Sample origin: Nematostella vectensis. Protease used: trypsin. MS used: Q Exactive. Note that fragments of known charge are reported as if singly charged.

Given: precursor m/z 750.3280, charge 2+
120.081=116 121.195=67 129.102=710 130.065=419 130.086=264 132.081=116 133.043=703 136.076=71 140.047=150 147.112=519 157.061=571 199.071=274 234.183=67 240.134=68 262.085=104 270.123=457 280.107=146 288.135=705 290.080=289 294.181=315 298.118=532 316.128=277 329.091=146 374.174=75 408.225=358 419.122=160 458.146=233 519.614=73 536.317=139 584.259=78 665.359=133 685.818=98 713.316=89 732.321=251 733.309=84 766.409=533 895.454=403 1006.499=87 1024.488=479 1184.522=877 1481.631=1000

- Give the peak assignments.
  147.112  y1 +K
294.181  y2 +F
408.225  y3 +N
536.317  y4 +K
665.359  y5 +E
766.409  y6 +T
895.454  y7 +E
1024.488  y8 +E
1184.522  y9 +C[+57.0215]
316.128  b2 +EW
129.102  y1-18
130.086  y1-17
584.259  y9-17^2
298.118  b2-18
458.146  b3-18
288.135  a2
262.085  int C[+57.0215]E-28
290.080  int C[+57.0215]E
419.122  int C[+57.0215]EE
120.081  immonium F
133.043  immonium C(cam)

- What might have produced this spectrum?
  EWC[+57.0215]EETEKNFK [99%]